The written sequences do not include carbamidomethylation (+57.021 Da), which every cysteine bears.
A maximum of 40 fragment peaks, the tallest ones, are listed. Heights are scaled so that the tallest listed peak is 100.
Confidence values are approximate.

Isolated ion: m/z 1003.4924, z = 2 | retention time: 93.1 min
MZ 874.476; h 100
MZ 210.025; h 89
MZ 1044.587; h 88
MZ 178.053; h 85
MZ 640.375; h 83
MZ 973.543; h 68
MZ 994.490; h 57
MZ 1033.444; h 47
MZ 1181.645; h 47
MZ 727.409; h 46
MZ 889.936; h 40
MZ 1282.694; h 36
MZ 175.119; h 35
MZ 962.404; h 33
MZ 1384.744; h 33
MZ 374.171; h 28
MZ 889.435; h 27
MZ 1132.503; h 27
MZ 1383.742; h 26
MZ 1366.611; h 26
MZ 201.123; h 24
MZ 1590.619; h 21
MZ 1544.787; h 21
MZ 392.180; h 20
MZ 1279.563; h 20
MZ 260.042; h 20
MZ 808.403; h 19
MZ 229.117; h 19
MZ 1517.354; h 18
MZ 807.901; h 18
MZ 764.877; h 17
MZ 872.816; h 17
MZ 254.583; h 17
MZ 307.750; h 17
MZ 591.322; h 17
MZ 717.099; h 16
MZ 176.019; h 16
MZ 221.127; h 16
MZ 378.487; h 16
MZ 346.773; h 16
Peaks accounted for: 175.119 (y(1)+ +R) | 640.375 (y(6)+) | 727.409 (y(7)+ +S) | 874.476 (y(8)+ +F) | 973.543 (y(9)+ +V) | 1044.587 (y(10)+ +A) | 1181.645 (y(11)+ +H) | 591.322 (y(11)++) | 1282.694 (y(12)+ +T) | 1383.742 (y(13)+ +T) | 807.901 (y(15)++ +AC) | 889.435 (y(16)++ +Y) | 229.117 (b(2)+ +EV) | 392.180 (b(3)+ +Y) | 962.404 (b(8)+) | 1033.444 (b(9)+ +A) | 1132.503 (b(10)+ +V) | 1279.563 (b(11)+ +F) | 1366.611 (b(12)+ +S) | 374.171 (b(3)-H2O+) | 201.123 (a(2)+) | 994.490 (precursor-H2O++) | 808.403 (y(15)++ isotope) | 889.936 (y(16)++ isotope) | 1384.744 (y(13)+ isotope)
Sequences that fit:
1. EVYACTTHAVFSPPAISR	high
Elemental formula: C89H136N24O27S | Monoisotopic mass: 2004.9727 Da | Cleavages seen: 11 of 17 | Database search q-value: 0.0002

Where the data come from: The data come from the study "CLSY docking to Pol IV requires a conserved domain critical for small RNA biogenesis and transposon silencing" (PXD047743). Biological source: Arabidopsis thaliana. Immunoprecipitation and mass spectrometry of Pol IV complexes from Arabidopsis flowers. NRPD1-3xFLAG variants (wild type, CYC to AAA, YPMF to AAAA) were expressed in nrpd1-3 mutants to test association with CLSY proteins. Non-transgenic wild type controls were used for CLSY IPs. Experimental condition: material: flowers, immunoprecipitated. Digest: trypsin. Mass spectrometer used: Q Exactive.